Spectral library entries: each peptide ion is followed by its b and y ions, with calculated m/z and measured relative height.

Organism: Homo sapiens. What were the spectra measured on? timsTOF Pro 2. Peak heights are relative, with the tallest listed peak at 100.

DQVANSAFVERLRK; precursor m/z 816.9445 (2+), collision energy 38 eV
414.198	15	b(4)+
572.399	28	y(4)+
615.273	64	b(6)+
686.310	58	b(7)+
701.442	46	y(5)+
800.510	47	y(6)+
932.447	98	b(9)+
1217.591	100	b(11)+
1219.691	47	y(10)+

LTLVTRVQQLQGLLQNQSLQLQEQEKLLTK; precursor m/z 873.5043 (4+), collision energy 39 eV
427.292	40	b(4)+
474.329	27	y(4)+
520.317	53	b(9)++
669.399	60	b(12)++
684.440	48	b(6)+
731.466	47	y(6)+
783.509	50	b(7)+
846.512	80	b(15)++
900.497	27	y(15)++
903.533	41	b(16)++
911.567	30	b(8)+
964.526	72	y(16)++
988.567	62	y(8)+
1021.068	100	y(17)++
1039.626	18	b(9)+
1106.121	95	y(19)++
1170.150	69	y(20)++

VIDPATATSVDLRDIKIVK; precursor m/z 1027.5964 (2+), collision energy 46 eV
328.187	100	b(3)+
425.239	87	b(4)+
487.360	64	y(4)+
600.444	58	y(5)+
668.361	63	b(7)+
984.656	57	y(8)+

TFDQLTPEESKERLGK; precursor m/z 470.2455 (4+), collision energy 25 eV
249.123	21	b(2)+
364.150	22	b(3)+
409.248	31	y(7)++
473.769	51	y(8)++
492.209	28	b(4)+
538.291	4	y(9)++
586.817	100	y(10)++
602.362	22	y(5)+
605.293	12	b(5)+
637.341	40	y(11)++
693.883	34	y(12)++
730.457	19	y(6)+
757.912	32	y(13)++
817.489	36	y(7)+
946.532	21	y(8)+
1075.574	13	y(9)+

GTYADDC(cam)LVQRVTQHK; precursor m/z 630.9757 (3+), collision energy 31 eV
284.172	14	y(2)+
322.140	14	b(3)+
393.177	5	b(4)+
498.291	15	y(8)++
508.204	9	b(5)+
513.278	14	y(4)+
612.346	7	y(5)+
623.231	15	b(6)+
634.848	14	y(10)++
692.362	12	y(11)++
749.875	100	y(12)++
768.448	14	y(6)+
783.261	13	b(7)+
785.394	66	y(13)++
804.378	6	b(14)++
866.925	31	y(14)++
896.345	6	b(8)+
995.574	17	y(8)+
1383.716	8	y(11)+

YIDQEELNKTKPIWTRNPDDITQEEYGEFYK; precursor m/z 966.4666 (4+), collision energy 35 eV
457.245	98	y(3)+
643.309	40	y(5)+
681.849	100	b(11)++
730.375	69	b(12)++
778.325	80	b(6)+
786.917	46	b(13)++
806.372	42	y(6)+
891.409	69	b(7)+
935.415	31	y(7)+
1064.457	61	y(8)+
1234.595	17	b(10)+
1251.085	65	y(20)++
1293.563	33	y(10)+
1336.172	56	b(22)++
1362.690	50	b(11)+

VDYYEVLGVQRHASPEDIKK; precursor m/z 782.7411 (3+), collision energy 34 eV
275.208	35	y(2)+
378.166	46	b(3)+
388.292	31	y(3)+
503.319	49	y(4)+
541.229	54	b(4)+
590.825	67	y(10)++
661.841	53	b(11)++
670.272	66	b(5)+
704.389	69	y(12)++
729.414	49	y(6)+
732.900	48	y(13)++
765.889	48	b(13)++
769.340	32	b(6)+
789.442	32	y(14)++
809.405	57	b(14)++
816.446	79	y(7)+
838.976	49	y(15)++
882.424	31	b(7)+
887.483	41	y(8)+
903.497	100	y(16)++
922.452	56	b(16)++
939.446	25	b(8)+
979.966	82	b(17)++
985.029	66	y(17)++
1024.542	66	y(9)+
1036.508	63	b(18)++
1038.514	44	b(9)+
1066.560	54	y(18)++
1100.555	67	b(19)++
1124.074	59	y(19)++
1166.573	7	b(10)+

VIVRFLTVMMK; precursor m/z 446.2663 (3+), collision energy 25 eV
278.153	64	y(2)+
409.194	39	y(3)+
508.262	63	y(4)+
562.820	100	y(9)++
609.310	39	y(5)+
615.398	42	b(5)+
619.362	95	y(10)++
829.529	30	b(7)+
869.462	45	y(7)+
1059.638	25	b(9)+

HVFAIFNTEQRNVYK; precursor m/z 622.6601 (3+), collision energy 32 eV
237.135	39	b(2)+
310.176	48	y(2)+
358.200	45	b(6)++
384.203	53	b(3)+
415.221	48	b(7)++
455.240	83	b(4)+
519.272	83	y(8)++
523.287	26	y(4)+
568.324	60	b(5)+
576.294	63	y(9)++
649.828	43	y(10)++
679.389	39	y(5)+
706.370	36	y(11)++
715.393	25	b(6)+
729.368	47	b(12)++
741.889	71	y(12)++
778.902	88	b(13)++
807.447	33	y(6)+
815.423	70	y(13)++
829.436	22	b(7)+
860.434	90	b(14)++
864.957	100	y(14)++
930.483	11	b(8)+
936.490	42	y(7)+
1037.537	18	y(8)+
1059.526	26	b(9)+
1151.580	30	y(9)+
1298.649	31	y(10)+

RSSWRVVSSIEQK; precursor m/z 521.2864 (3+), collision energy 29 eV
275.171	21	y(2)+
337.180	26	b(5)++
404.214	27	y(3)+
436.248	23	b(7)++
479.764	25	b(8)++
517.252	22	b(4)+
523.281	33	b(9)++
579.823	29	b(10)++
604.330	14	y(5)+
644.344	100	b(11)++
691.362	10	y(6)+
703.375	38	y(12)++
708.373	28	b(12)++
790.430	17	y(7)+
889.499	16	y(8)+
1158.638	14	b(10)+

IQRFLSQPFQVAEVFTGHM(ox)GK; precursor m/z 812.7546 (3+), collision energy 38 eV
351.170	44	y(3)+
397.187	40	y(7)++
485.777	44	b(8)++
511.242	72	y(9)++
545.319	64	b(4)+
559.311	23	b(9)++
623.341	43	b(10)++
646.298	44	y(6)+
658.404	9	b(5)+
660.324	44	y(12)++
672.875	43	b(11)++
745.436	26	b(6)+
782.385	20	y(14)++
793.366	43	y(7)+
873.494	100	b(7)+
892.435	40	y(8)+
946.472	11	y(17)++
1043.547	32	b(18)++
1092.514	30	y(10)+
1117.615	22	b(9)+
1191.583	12	y(11)+
1245.674	38	b(10)+
1319.641	25	y(12)+
1344.742	27	b(11)+

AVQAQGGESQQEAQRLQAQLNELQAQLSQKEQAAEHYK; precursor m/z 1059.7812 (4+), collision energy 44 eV
299.171	80	b(3)+
370.208	63	b(4)+
498.267	83	b(5)+
555.289	49	b(6)+
612.310	5	b(7)+
741.353	49	b(8)+
828.385	25	b(9)+
841.416	61	b(16)++
846.410	5	y(7)+
975.453	100	y(8)+
1061.535	31	b(20)++
1084.502	18	b(11)+
1103.548	30	y(9)+
1114.569	42	y(19)++
1214.117	35	y(21)++
1431.723	14	y(12)+